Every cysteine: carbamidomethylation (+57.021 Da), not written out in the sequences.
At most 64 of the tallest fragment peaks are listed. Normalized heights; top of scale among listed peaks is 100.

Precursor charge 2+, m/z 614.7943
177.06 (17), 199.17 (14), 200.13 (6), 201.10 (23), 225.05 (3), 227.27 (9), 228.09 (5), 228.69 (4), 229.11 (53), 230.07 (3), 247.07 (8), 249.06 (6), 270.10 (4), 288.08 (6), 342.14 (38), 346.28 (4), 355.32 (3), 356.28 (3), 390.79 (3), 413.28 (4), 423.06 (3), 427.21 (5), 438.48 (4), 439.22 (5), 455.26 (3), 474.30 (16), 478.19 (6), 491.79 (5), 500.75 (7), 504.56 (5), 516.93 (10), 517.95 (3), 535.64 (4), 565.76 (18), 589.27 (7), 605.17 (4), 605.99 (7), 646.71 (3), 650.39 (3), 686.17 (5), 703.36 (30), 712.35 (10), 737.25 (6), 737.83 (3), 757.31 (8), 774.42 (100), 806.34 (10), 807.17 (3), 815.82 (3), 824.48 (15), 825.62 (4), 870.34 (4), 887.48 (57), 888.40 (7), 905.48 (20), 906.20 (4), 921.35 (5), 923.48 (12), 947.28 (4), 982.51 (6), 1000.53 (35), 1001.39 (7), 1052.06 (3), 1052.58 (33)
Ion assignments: y2+ 177.06, b4+ 478.19, b7+ 737.25, b8+ 824.48, b9+ 923.48, b10+ 1052.58, y3-H2O+ 288.08, y5-H2O+ 474.30, y6-H2O+ 589.27, y9-H2O+ 870.34, b8-H2O+ 806.34, b9-H2O+ 905.48, b8-H2O+ M+1 807.17, b8+ M+1 825.62
Best match: NIIHGSDSVESA
Confidence in the match: very high, 99%
Close rivals: nothing close
Molecular formula: C50H81N15O21
Error: +0.7 ppm
Explained intensity: 22%
Bond coverage: 5 of 11
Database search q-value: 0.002
Measured neutral mass: 1227.574 Da
Order taken from the database: N1-H4, G5-D7, S11-A12

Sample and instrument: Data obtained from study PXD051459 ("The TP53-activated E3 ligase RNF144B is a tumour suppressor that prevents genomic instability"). Origin (species): Mus musculus. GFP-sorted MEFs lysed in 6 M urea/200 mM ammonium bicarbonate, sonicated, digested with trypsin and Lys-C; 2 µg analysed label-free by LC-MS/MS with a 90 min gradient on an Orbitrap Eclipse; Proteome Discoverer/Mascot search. Recorded for this sample: material: oncogene-expressing (E1A, HRas G12V) mouse embryonic fibroblasts; genotype: control shRNA (Renilla); medium: DMEM with 10% FBS. Protein cleavage by trypsin. Fragmentation by HCD; spectra measured on Orbitrap Eclipse. Fragments were measured at unit resolution, so match them within 0.5 m/z.